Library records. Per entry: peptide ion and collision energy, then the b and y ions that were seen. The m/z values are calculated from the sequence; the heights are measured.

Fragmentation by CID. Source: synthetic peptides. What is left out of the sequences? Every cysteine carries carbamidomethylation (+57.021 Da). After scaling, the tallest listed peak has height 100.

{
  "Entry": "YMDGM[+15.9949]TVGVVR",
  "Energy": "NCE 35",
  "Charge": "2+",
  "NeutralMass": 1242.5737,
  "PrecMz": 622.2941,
  "mz": [175.12,265.18,274.19,295.11,373.26,389.22,410.14,417.73,430.28,467.16,475.24,529.35,540.76,614.19,630.39,715.24,777.43,814.31,834.45,871.33,949.48,970.40,1069.47,1080.52],
  "height": [1,1,16,14,5,1,11,1,49,1,3,15,13,34,20,3,6,9,23,2,100,9,6,2],
  "ion": ["y1","y5++","y2","b2","y3","y7++","b3","y8++","y4","b4","y9++","y5","y10++","b5","y6","b6","y7","b7","y8","b8","y9","b9","b10","y10"]
}

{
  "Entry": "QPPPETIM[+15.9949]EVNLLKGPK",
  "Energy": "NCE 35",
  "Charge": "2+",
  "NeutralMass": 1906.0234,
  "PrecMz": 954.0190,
  "mz": [301.19,420.22,429.28,499.31,542.37,549.27,629.37,650.31,655.45,679.89,744.41,763.40,769.49,792.94,803.93,832.44,841.46,868.56,880.97,889.99,910.43,997.60,1039.48,1138.54,1144.64,1257.72,1358.77,1365.67,1478.76,1584.87,1606.85,1681.92],
  "height": [4,1,4,1,5,1,2,1,5,13,1,3,10,1,3,4,100,16,10,21,15,3,1,4,11,2,6,1,1,1,1,4],
  "ion": ["y3","b4","y4","y9++","y5","b5","y11++","b6","y6","y12++","y13++","b7","y7","y14++","b14++","b15++","y15++","y8","b16++","y16++","b8","y9","b9","b10","y10","y11","y12","b12","b13","y14","b14","y15"]
}

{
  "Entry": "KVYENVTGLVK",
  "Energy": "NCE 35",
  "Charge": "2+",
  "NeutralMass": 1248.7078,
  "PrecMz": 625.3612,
  "mz": [228.17,246.18,308.71,359.27,365.73,391.23,416.29,430.25,446.23,511.78,517.33,520.28,552.31,561.31,616.40,634.32,730.45,733.39,834.44,859.49,891.46,1004.54,1022.55,1103.61,1121.62],
  "height": [5,9,1,1,1,3,7,1,1,2,10,7,2,3,65,1,28,2,3,26,6,19,100,23,60],
  "ion": ["b2","y2","y6++","y3","y7++","b3","y4","y8++","b8++","y9++","y5","b4","b10++","y10++","y6","b5","y7","b6","b7","y8","b8","b9","y9","b10","y10"]
}

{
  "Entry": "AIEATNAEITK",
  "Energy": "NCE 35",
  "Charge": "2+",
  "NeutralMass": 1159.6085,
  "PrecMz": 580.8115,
  "mz": [185.13,248.16,281.17,314.17,338.19,361.24,385.21,388.71,424.23,486.26,488.75,490.29,545.29,561.32,600.30,671.34,675.37,776.41,800.38,847.45,913.46,976.49,1014.51,1089.58],
  "height": [20,4,1,15,5,5,15,10,1,13,44,12,8,14,3,7,29,48,8,59,4,100,1,1],
  "ion": ["b2","y2","y5++","b3","y6++","y3","b4","y7++","y8++","b5","y9++","y4","y10++","y5","b6","b7","y6","y7","b8","y8","b9","y9","b10","y10"]
}